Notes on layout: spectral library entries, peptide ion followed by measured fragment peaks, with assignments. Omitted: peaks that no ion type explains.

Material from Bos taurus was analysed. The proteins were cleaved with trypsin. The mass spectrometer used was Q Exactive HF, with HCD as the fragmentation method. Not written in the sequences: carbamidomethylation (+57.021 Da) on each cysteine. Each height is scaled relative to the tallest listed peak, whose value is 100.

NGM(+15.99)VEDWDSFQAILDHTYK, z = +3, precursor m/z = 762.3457
147.112 28 (y1)
159.092 41 (immonium W)
205.064 35 (int(GM(+15.99)))
302.081 92 (b3-NH3)
319.107 94 (b3)
548.287 60 (y4)
663.310 50 (y5)
776.395 100 (y6)
812.388 35 (y13(2+))
869.909 46 (y14(2+))
889.475 46 (y7)
934.439 44 (y15(2+))
960.521 75 (y8)
983.964 44 (y16(2+))
1088.573 46 (y9)
1235.644 32 (y10)
1322.667 36 (y11)
Confidence: almost certain, 99%

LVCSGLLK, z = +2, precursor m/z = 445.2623
147.112 11 (y1)
185.165 55 (a2)
213.159 10 (b2)
517.332 11 (y5)
677.365 100 (y6)
776.431 14 (y7)
Confidence: highly likely, 85%
Not ruled out: LVMNATLK - less likely, 15%

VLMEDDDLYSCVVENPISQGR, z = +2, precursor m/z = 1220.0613
185.164 16 (a2)
213.158 14 (b2)
232.140 28 (y2)
360.198 16 (y3)
447.231 48 (y4)
657.370 100 (y6)
771.411 71 (y7)
900.455 55 (y8)
999.512 62 (y9)
1098.591 27 (y10)
1258.623 35 (y11)
1345.645 92 (y12)
1508.722 43 (y13)
1736.817 17 (y15)
Confidence: almost certain, 99%